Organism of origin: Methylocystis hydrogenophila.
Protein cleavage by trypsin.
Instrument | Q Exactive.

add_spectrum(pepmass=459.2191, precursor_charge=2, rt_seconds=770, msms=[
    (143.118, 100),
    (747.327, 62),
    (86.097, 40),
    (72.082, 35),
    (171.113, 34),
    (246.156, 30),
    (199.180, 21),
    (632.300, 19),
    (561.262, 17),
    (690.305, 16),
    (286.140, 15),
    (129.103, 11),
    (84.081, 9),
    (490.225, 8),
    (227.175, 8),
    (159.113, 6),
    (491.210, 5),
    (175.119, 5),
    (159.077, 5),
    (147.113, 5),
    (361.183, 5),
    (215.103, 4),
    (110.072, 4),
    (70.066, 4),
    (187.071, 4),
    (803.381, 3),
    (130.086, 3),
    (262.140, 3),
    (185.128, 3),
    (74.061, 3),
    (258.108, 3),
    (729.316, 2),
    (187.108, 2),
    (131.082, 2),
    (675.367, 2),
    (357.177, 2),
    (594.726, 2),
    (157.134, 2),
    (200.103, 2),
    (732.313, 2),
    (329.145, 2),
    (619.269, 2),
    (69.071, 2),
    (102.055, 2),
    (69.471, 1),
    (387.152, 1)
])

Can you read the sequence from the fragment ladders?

Precursor neutral mass is 916.424 Da (m/z 459.2191, charge state 2+).

y ions in order from the C-terminus, measured from water plus a proton (19.018):
y1 175.119: +156.101 = R
y2 246.156: +71.037 = A
y3 361.183: +115.027 = D
y4 490.225: +129.042 = E
y5 561.262: +71.037 = A
y6 632.300: +71.038 = A
y7 747.327: +115.027 = D
Step from the final y ion to the whole peptide (MH+): 170.10 = a gap consistent with A + V, or G + L/I

b series, N-terminal end first, starting from the mass of a proton (1.007):
b2 171.113: +170.106 = a gap consistent with A + V, or G + L/I
b3 286.140: +115.027 = D
b4 357.177: +71.037 = A

Partial sequence: [170.106]DAAEDAR.

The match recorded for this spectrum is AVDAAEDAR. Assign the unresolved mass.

The gap of 170.106 is AV, calculated 170.106.
Peptide mass: 916.425 Da (calculated).

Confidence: 0.99
Peak labels:
| m/z | ion |
|---|---|
| 143.118 | a(2) |
| 747.327 | y(7) |
| 72.082 | imm(V) |
| 171.113 | b(2) |
| 246.156 | y(2) |
| 632.300 | y(6) |
| 561.262 | y(5) |
| 286.140 | b(3) |
| 490.225 | y(4) |
| 175.119 | y(1) |
| 159.077 | internal-DA-CO |
| 361.183 | y(3) |
| 215.103 | internal-VD |
| 187.071 | internal-DA |
| 258.108 | internal-DAA |
| 729.316 | y(7)-H2O |
| 187.108 | internal-VD-CO |
| 357.177 | b(4) |
| 102.055 | imm(E) |
| 387.152 | internal-DAAE |